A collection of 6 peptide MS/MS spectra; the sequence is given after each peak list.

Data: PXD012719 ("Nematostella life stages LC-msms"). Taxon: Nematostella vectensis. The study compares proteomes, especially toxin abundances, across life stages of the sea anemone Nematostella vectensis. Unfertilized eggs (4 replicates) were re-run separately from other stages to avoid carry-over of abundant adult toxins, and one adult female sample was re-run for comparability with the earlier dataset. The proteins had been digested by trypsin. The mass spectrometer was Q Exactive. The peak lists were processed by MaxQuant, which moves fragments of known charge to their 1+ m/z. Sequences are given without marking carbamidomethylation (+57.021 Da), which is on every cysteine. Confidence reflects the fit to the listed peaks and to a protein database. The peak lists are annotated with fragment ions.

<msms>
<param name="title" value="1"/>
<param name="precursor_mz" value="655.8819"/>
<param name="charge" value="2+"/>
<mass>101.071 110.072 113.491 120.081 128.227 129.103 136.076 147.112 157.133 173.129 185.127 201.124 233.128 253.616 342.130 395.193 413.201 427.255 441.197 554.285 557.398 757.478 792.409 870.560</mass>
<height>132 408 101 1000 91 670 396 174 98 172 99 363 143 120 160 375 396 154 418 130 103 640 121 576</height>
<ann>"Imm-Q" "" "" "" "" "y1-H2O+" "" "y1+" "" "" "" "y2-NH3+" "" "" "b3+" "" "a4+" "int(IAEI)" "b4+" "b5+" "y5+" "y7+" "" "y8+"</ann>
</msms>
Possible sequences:
* (-17.03)-QETVIAEILLAK: 0.90
Formula: C60H103N13O19
Precursor neutral mass: 1309.749 Da

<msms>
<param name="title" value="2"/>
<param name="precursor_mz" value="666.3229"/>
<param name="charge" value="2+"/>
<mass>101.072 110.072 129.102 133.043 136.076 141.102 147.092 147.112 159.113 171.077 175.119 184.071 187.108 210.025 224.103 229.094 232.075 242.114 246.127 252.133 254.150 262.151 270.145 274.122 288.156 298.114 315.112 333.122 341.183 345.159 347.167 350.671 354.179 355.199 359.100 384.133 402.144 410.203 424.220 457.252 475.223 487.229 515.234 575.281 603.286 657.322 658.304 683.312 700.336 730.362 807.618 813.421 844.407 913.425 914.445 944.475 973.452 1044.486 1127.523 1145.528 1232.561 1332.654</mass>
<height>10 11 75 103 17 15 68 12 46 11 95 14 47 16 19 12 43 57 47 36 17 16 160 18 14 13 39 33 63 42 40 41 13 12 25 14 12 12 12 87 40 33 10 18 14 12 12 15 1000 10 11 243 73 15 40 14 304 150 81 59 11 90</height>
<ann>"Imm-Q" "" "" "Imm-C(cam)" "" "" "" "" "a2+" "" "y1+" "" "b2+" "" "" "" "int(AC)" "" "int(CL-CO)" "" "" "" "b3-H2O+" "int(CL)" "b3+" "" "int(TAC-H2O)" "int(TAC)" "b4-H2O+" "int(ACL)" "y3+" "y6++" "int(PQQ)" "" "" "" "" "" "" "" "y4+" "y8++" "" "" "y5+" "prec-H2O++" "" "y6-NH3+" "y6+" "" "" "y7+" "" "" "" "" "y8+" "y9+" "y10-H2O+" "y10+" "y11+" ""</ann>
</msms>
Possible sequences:
* VSTACLPQQGDR: 0.99
Formula: C53H90N18O20S
Precursor neutral mass: 1330.631 Da

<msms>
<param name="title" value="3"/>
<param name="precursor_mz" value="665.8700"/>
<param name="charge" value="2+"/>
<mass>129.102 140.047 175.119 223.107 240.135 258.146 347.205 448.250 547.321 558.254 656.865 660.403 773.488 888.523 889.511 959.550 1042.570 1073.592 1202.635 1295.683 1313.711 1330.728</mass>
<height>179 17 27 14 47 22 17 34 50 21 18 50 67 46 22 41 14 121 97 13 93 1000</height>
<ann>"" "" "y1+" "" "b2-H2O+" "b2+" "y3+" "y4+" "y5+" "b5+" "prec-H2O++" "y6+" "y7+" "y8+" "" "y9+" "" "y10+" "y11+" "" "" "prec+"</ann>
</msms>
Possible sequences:
* KENADLIVTATR: 0.99
Formula: C56H99N17O20
Precursor neutral mass: 1329.725 Da

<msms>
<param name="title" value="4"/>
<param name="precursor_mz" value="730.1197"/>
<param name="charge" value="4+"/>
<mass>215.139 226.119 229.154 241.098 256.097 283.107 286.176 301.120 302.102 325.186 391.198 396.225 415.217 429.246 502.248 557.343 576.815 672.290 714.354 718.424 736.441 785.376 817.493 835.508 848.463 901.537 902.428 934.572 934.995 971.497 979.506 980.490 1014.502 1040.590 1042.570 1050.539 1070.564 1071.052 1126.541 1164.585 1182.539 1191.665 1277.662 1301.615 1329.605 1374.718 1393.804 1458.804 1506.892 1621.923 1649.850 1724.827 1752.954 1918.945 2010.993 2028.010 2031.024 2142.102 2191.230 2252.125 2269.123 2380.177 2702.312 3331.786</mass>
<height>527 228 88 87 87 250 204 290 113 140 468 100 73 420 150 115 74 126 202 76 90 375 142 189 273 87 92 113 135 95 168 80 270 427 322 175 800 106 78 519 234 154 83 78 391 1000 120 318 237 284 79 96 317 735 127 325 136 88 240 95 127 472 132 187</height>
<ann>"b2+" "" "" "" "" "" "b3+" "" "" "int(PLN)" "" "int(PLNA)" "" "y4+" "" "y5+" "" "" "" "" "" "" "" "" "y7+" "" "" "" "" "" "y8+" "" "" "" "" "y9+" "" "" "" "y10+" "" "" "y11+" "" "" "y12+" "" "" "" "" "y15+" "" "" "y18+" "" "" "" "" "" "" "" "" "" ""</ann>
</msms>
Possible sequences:
* TLAMANFHLPGDAGFPLNAMYQKPANK: 0.90
Formula: C132H201N35O36S2
Precursor neutral mass: 2916.450 Da

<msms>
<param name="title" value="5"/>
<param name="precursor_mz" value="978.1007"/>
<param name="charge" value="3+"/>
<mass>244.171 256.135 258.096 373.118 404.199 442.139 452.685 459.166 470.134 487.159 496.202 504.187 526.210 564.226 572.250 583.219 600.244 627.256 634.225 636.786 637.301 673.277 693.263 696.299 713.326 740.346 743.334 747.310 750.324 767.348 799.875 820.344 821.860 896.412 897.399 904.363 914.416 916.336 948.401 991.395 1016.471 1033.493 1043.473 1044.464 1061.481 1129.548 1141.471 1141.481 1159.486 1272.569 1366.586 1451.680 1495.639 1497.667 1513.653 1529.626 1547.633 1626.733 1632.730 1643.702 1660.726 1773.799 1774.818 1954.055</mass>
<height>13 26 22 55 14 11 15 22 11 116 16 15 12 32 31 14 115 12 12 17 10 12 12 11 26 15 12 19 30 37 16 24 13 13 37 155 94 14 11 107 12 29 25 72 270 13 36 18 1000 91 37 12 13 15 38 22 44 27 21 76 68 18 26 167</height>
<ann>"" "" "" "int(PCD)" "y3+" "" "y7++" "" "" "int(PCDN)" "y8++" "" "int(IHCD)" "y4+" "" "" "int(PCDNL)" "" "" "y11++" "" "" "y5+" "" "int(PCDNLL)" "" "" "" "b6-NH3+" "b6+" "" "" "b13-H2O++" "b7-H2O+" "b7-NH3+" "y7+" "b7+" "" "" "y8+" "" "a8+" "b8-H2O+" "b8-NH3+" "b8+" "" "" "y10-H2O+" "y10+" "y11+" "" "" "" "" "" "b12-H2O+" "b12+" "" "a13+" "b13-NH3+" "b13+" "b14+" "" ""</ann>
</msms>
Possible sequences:
* QIHCDLFFPCDNLLPASPNECCPK: 0.90
Formula: C126H190N34O39S4
Precursor neutral mass: 2931.280 Da

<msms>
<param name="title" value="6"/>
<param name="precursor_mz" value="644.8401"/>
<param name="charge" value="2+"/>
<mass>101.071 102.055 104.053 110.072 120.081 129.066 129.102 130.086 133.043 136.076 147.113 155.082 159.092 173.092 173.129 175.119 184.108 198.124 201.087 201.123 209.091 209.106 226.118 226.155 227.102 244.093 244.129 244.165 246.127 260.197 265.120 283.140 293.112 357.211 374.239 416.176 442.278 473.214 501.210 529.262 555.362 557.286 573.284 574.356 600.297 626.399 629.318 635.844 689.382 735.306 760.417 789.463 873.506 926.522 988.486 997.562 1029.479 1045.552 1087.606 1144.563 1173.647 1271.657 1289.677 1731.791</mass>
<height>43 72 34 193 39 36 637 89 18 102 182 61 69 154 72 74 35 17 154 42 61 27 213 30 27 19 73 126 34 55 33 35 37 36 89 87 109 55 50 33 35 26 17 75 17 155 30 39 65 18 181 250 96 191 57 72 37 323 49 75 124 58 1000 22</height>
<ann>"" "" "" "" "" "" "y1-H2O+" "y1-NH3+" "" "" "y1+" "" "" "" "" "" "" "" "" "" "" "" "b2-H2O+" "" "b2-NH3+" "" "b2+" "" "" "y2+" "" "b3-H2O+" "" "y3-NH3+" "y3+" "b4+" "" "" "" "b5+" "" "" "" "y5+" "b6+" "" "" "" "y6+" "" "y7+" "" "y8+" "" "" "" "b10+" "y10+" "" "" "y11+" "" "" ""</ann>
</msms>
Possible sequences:
* DKGDIADSINIK: 0.99
Formula: C54H93N15O21
Precursor neutral mass: 1287.666 Da